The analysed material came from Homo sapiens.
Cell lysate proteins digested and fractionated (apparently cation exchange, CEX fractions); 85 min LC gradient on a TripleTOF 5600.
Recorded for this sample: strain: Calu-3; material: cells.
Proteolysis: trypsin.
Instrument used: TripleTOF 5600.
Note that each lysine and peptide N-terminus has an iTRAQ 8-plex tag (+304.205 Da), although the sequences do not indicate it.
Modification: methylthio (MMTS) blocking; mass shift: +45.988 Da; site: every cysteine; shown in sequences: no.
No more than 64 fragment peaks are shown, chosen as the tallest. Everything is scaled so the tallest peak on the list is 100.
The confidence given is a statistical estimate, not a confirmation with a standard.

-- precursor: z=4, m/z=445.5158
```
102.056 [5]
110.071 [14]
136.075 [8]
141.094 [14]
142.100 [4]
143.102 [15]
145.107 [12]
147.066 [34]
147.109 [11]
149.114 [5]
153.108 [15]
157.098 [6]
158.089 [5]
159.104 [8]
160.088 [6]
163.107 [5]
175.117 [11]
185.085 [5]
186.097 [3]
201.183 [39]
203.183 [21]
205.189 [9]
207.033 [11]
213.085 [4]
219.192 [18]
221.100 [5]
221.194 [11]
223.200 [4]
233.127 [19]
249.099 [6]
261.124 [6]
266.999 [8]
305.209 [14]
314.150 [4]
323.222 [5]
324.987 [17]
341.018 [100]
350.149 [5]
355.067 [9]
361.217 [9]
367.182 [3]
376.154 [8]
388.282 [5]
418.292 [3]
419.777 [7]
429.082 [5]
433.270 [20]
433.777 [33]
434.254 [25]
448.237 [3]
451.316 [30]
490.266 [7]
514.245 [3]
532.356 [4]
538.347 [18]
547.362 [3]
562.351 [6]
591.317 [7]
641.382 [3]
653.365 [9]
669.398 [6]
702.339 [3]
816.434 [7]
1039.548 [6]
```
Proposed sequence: EKPYDSK [99%]
Formula: C59[13C]21H131N18[15N]3O23 | Theoretical neutral mass: 1778.0342 Da | Share of listed intensity explained: 21% | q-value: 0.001 | Protein match: Epithelial cell adhesion molecule (EPCAM, P16422) | Protein positions: 154-160 | Neutral mass: 1778.034 Da
Ions assigned: y1 at 451.316 | y2 at 538.347 | y3 at 653.365 | y4 at 816.434 | b1 at 434.254 | b2 2+ at 433.777 | y5-H2O 2+ at 448.237 | Imm-E at 102.056 | Imm-Y at 136.075 | tag ion at 305.209